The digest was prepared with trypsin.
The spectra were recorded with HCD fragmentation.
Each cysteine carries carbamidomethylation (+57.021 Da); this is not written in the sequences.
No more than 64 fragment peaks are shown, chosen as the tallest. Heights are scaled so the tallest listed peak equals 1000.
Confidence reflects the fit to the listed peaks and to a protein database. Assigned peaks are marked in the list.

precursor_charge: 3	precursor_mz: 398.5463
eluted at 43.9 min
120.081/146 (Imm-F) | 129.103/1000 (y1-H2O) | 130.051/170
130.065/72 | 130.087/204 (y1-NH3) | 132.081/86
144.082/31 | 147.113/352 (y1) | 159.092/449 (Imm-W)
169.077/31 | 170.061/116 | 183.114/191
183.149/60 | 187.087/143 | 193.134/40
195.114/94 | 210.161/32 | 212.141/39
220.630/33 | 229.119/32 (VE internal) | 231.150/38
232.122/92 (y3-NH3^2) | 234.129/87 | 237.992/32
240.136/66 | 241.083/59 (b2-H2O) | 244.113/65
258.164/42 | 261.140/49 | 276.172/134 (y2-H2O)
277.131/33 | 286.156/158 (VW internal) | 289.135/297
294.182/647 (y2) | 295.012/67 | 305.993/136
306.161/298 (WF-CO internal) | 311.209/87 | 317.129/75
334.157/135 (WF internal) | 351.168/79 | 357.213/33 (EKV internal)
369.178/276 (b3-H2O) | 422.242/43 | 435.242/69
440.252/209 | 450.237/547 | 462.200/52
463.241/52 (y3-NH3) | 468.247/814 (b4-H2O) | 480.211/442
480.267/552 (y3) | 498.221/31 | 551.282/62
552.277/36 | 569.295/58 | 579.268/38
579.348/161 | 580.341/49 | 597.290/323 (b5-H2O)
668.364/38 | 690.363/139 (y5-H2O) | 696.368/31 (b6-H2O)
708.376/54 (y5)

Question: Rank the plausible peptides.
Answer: EEKVEVWFK
ID confidence: almost certain

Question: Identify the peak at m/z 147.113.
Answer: The ion at m/z 147.113 is y1, corresponding to the last residue (K), charge 1+.

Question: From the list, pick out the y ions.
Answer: y1, y2, y3 and y5.